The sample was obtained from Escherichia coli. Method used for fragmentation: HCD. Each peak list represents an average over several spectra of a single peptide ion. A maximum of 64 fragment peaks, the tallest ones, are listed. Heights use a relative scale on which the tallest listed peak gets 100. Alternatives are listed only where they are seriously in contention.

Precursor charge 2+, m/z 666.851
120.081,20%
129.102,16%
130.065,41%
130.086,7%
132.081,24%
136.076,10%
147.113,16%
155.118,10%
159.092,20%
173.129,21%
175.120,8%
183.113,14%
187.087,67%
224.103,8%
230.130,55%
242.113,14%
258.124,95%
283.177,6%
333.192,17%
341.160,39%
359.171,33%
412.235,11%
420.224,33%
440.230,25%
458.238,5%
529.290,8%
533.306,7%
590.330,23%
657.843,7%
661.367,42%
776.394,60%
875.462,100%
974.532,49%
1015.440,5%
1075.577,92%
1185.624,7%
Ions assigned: 147.113 -> y(1); 333.192 -> y(2); 420.224 -> y(3); 533.306 -> y(4); 590.330 -> y(5); 661.367 -> y(6); 776.394 -> y(7); 875.462 -> y(8); 974.532 -> y(9); 1075.577 -> y(10); 258.124 -> b(2); 359.171 -> b(3); 458.238 -> b(4); 129.102 -> y(1)-H2O; 130.086 -> y(1)-NH3; 529.290 -> y(10)-H2O++; 341.160 -> b(3)-H2O; 440.230 -> b(4)-H2O; 230.130 -> a(2); 657.843 -> precursor-H2O++; 159.092 -> imm(W)
Match: AWTVVDAGLSWK
ID confidence: 0.99
PTMs: none
Elemental formula: C63H93N15O17
Theoretical neutral mass: 1331.6874 Da
Intensity explained: 74%
Cleavages seen: 10 of 11